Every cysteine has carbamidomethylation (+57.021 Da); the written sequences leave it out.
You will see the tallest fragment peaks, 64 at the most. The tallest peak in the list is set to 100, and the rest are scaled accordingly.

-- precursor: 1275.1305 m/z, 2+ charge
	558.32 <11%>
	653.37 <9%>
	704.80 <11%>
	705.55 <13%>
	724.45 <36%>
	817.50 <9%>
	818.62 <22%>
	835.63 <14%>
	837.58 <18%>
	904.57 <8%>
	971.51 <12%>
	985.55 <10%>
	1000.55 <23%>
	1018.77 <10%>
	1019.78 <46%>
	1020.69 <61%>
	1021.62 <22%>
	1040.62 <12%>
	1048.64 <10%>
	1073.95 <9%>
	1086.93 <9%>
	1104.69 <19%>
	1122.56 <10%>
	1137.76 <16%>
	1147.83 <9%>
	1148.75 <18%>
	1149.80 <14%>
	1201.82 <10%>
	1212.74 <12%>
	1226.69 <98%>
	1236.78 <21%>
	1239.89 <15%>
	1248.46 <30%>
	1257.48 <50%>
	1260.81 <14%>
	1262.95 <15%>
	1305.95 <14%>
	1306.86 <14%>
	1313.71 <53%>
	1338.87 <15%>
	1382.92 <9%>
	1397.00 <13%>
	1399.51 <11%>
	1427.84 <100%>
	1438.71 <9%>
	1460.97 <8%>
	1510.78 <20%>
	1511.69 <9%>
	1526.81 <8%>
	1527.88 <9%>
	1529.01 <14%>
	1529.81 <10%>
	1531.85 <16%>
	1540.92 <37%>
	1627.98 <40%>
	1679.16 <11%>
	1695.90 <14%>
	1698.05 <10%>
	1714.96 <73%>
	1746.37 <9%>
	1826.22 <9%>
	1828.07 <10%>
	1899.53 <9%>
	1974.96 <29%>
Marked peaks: 653.37 -> y5+; 724.45 -> y6+; 837.58 -> y7+; 1000.55 -> y8+; 1226.69 -> y10+; 1313.71 -> y11+; 1427.84 -> y12+; 1540.92 -> y13+; 1627.98 -> y14+; 1714.96 -> y15+; 1828.07 -> y16+; 1974.96 -> y17+; 1137.76 -> y20++; 835.63 -> b7+; 1122.56 -> b10+; 1236.78 -> b11+; 558.32 -> b5-NH3+; 817.50 -> b7-H2O+; 818.62 -> b7-NH3+; 904.57 -> b8-H2O+; 1104.69 -> b10-H2O+; 1531.85 -> b14-H2O+; 1695.90 -> b15-NH3+; 705.55 -> b6-NH3+ or y12-H2O++
Sequences that fit:
* QFIGEFISSLNSPEYIANQYTK [0.99]
Mods: none
Elemental formula: C117H173N27O37
Monoisotopic mass: 2548.2486 Da
Error: -0.8 ppm
Share of listed intensity explained: 53%
Cleavages seen: 13 of 21
From protein: Peptidase M16 family protein (NWMN_1188, A0A0H3K8A8)
Position in protein: 362-383

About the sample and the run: The material is from Staphylococcus aureus subsp. aureus str. Newman. Conditions of this sample: strain: Newman; material: cells; medium: chemically defined medium without methionine; treatment: methionine addition after methionine deprivation; dose: 10 mM methionine. The protease used was trypsin. Fragment m/z values are accurate only to about 0.5.